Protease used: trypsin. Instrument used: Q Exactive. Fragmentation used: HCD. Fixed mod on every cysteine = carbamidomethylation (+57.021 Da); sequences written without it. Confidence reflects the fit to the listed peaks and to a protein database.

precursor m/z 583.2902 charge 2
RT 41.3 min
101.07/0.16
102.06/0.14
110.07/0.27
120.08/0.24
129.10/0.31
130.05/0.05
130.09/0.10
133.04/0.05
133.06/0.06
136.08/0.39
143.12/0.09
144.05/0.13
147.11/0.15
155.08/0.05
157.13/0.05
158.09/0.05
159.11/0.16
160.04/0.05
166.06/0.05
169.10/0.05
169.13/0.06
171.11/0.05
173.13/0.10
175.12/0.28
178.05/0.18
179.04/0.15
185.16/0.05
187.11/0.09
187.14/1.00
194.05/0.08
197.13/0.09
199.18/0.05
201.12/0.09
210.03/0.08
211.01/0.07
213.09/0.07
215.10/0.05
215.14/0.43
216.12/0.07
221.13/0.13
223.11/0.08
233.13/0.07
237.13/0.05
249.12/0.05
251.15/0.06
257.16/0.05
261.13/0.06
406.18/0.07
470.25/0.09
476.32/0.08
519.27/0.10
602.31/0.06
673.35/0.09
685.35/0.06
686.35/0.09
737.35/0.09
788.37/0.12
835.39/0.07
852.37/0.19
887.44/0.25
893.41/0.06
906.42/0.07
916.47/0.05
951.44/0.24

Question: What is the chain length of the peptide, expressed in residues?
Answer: The peptide has 10 residues.

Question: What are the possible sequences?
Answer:
#1 TIVDAM(+15.99)LACR (99%)

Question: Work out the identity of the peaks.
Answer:
- 133.04: Imm-C(cam)
- 158.09: y1-NH3
- 175.12: y1
- 187.14: a2
- 197.13: b2-H2O
- 215.14: b2
- 406.18: y3
- 519.27: y4
- 602.31: y5-CH4SO
- 673.35: y6-CH4SO
- 737.35: y6
- 788.37: y7-CH4SO
- 852.37: y7
- 887.44: y8-CH4SO
- 951.44: y8

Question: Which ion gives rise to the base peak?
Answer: That's a2 at m/z 187.14, in other words the first 2 residues (TI), charge 1+, minus CO.

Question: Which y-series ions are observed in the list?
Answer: y1, y3, y4, y6, y7 and y8.

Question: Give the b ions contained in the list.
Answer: b2.